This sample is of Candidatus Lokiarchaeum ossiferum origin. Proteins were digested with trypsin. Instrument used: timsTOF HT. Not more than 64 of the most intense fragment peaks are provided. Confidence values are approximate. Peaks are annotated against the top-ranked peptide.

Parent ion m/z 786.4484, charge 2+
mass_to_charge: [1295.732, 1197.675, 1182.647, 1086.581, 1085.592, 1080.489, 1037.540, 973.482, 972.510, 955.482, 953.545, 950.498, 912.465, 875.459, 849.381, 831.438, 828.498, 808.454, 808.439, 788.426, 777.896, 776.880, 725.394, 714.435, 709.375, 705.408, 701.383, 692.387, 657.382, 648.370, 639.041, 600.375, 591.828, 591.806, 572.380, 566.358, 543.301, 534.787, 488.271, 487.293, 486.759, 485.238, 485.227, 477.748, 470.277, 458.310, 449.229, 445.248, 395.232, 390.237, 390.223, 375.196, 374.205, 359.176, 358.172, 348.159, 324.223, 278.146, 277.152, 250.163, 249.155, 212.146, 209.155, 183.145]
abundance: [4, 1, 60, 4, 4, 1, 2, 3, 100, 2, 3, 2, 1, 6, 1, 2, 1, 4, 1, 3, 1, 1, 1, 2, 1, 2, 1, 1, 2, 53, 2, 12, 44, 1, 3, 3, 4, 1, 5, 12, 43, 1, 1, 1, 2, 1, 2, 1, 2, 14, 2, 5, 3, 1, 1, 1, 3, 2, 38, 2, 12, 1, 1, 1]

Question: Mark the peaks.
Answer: 972.510 is y10 | 1182.647 is y12 | 648.370 is y13++ | 591.828 is y12++ | 486.759 is y10++ | 277.152 is b2 | 390.237 is b3 | 487.293 is b4 | 600.375 is b5 | 875.459 is y9 | 375.196 is y4 | 1295.732 is y13 | 543.301 is y11++ | 1085.592 is y11 | 788.426 is y8 | 572.380 is a5 | 955.482 is y10-NH3 | 395.232 is internal-PIPS | 534.787 is y11-NH3++ | 358.172 is y4-NH3 | 485.238 is internal-PSSNV

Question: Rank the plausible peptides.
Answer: YLLPIPSSNVLNGGK
Confidence: near certain, 99%

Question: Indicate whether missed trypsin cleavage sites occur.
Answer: Count: 0.

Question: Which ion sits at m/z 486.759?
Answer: The m/z 486.759 peak is y10++, meaning the last 10 residues (PSSNVLNGGK), charge 2+.

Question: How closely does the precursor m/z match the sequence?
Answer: The calculated m/z is 786.4432, so the error is +6.6 ppm.